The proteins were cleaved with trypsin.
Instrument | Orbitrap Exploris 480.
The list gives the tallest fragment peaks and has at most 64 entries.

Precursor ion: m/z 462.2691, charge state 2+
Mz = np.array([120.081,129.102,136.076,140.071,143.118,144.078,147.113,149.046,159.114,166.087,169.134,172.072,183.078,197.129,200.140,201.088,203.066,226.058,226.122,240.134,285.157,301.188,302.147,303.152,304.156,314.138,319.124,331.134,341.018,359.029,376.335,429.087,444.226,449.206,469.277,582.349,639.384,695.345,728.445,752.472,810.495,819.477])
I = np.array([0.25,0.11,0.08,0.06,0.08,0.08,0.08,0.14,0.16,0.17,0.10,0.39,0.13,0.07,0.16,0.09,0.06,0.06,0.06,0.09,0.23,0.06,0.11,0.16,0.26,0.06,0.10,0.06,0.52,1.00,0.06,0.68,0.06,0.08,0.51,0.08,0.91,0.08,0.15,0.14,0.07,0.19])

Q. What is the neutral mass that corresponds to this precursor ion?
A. By the relation M = (m/z − 1.00728) × 2, M is 922.524 Da.

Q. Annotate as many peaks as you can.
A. {"129.102": "y1-H2O", "144.078": "a2", "147.113": "y1", "172.072": "b2", "285.157": "b3", "301.188": "y3", "469.277": "y5", "639.384": "y7", "752.472": "y8"}

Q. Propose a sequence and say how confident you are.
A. NGLGLPAGPK
How sure: near certain
Alternatives: none